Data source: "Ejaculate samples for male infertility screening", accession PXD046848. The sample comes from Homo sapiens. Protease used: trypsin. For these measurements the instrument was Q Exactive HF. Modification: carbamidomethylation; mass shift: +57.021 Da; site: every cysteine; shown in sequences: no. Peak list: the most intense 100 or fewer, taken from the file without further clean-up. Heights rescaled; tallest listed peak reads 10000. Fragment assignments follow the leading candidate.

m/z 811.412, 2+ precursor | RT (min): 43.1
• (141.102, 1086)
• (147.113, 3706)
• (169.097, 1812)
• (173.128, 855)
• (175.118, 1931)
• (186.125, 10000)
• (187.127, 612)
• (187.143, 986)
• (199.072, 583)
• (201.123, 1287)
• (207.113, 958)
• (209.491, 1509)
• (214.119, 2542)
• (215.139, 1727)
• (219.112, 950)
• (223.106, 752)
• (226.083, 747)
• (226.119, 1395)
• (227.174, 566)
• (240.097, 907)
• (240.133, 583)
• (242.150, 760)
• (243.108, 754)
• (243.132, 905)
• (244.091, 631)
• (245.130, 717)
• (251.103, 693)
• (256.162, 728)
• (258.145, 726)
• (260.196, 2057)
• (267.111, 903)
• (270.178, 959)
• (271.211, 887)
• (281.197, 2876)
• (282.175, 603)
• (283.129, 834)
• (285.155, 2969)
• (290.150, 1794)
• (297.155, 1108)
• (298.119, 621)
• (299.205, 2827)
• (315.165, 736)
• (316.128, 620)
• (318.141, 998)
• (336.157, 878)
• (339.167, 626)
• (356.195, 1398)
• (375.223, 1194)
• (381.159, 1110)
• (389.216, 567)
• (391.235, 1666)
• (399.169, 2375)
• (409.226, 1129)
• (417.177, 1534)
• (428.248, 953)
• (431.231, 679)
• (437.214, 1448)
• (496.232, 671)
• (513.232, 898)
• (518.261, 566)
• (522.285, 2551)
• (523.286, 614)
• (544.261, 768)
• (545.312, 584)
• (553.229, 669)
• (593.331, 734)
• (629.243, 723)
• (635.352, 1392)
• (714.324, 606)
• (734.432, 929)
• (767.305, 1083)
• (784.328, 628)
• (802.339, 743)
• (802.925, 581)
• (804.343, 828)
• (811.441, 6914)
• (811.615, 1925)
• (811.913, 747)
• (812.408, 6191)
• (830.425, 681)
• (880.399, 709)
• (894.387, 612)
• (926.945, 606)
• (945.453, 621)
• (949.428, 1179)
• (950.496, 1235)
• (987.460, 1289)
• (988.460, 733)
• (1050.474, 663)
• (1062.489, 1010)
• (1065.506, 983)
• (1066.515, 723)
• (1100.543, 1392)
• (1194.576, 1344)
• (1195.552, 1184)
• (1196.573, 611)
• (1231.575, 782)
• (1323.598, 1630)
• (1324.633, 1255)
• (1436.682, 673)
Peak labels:
ion	m/z
y1	147.113
b2-NH3	169.097
b2	186.125
b2 13C	187.127
y2	260.196
a3	271.211
b3-H2O	281.197
b3-NH3	282.175
b3	299.205
y3	391.235
b4	428.248
y4	522.285
y4 13C	523.286
y5	635.352
y6	734.432
y8	950.496
b9	987.460
b9 13C	988.460
y9	1065.506
y9 13C	1066.515
b10	1100.543
y10	1194.576
b11	1231.575
y11	1323.598
y12	1436.682
Putative peptide: GKIEEDSEVLMMIK (99%)
Modifications: none
Formula: C69H120N16O24S2
Calculated mass: 1620.8103 Da
Share of listed intensity explained: 34%
Bond coverage: 11 of 13
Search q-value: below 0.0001
Protein's organism: Homo sapiens
Precursor neutral mass: 1620.809 Da
Order not fixed by the main ion series: G1-K2, S7-E8